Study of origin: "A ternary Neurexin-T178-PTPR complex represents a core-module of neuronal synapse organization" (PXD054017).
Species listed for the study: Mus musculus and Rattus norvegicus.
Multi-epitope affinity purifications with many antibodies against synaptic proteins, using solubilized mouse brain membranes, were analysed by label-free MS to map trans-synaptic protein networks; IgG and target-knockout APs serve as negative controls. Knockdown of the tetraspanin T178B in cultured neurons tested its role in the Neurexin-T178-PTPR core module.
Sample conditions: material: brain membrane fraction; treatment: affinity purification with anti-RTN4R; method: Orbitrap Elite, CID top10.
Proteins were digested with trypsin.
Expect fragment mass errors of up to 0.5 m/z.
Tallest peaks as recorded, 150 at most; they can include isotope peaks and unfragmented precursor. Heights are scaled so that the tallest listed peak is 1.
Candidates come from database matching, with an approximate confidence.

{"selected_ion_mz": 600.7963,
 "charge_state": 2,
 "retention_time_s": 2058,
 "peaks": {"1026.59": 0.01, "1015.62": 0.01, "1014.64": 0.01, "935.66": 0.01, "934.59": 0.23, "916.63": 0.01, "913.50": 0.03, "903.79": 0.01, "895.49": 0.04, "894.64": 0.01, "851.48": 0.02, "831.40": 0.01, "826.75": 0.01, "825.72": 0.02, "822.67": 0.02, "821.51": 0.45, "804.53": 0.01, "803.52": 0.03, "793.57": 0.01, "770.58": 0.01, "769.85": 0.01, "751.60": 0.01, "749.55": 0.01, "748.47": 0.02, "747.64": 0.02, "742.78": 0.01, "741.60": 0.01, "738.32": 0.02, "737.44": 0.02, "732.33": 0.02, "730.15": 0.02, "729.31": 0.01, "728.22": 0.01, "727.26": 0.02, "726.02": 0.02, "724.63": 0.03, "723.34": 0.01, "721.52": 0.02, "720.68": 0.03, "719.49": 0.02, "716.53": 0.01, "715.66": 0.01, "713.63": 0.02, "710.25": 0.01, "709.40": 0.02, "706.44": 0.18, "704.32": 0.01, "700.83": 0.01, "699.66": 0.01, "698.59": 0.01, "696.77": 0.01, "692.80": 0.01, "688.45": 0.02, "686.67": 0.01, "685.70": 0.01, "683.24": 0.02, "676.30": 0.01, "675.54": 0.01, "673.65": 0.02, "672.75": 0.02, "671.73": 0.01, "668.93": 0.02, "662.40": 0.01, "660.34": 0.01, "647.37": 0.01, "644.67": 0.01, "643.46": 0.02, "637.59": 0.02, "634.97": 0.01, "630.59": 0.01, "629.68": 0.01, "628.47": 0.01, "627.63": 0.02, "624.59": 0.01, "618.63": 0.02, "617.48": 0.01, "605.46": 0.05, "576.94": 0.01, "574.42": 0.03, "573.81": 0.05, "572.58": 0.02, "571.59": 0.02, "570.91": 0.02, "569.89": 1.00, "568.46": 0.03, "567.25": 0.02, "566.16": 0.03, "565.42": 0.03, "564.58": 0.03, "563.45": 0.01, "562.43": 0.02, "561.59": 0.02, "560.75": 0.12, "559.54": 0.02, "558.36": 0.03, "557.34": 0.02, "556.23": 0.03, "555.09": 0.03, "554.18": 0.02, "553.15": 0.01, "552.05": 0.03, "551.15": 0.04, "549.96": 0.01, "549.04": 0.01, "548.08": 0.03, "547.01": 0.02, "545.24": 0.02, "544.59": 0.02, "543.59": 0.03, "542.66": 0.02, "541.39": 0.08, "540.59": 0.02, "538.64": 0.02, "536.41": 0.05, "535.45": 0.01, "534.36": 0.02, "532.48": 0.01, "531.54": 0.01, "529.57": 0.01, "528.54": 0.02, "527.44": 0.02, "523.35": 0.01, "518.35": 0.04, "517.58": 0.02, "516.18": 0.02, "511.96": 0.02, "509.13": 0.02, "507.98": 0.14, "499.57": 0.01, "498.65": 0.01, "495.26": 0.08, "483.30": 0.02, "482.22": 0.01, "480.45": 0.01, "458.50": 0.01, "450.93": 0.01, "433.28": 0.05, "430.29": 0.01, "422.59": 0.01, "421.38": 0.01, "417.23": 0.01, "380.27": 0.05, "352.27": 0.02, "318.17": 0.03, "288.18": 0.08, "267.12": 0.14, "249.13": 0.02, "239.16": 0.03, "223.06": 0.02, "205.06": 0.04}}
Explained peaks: y2 +LR at 288.18; y4 +TE at 518.35; y5 +S at 605.46; y6 +T at 706.44; y7 +D at 821.51; y8 +I at 934.59; y9^2 +H at 536.41; b2 +[+27.9949]-TH at 267.12; b3 +I at 380.27; b4 +D at 495.26; b8 at 913.50; y7-H2O at 803.52; b2-H2O at 249.13; b8-H2O at 895.49; a2 at 239.16; a3 at 352.27; y7-H2O 13C at 804.53; y7 13C at 822.67; y8 13C at 935.66
Best match: [+27.9949]-THIDTSTELR (80%); or T[+27.9949]HIDTSTELR (10%)
Protein match: Liprin-alpha-2 (Ppfia2, Q8BSS9)
Organism: Mus musculus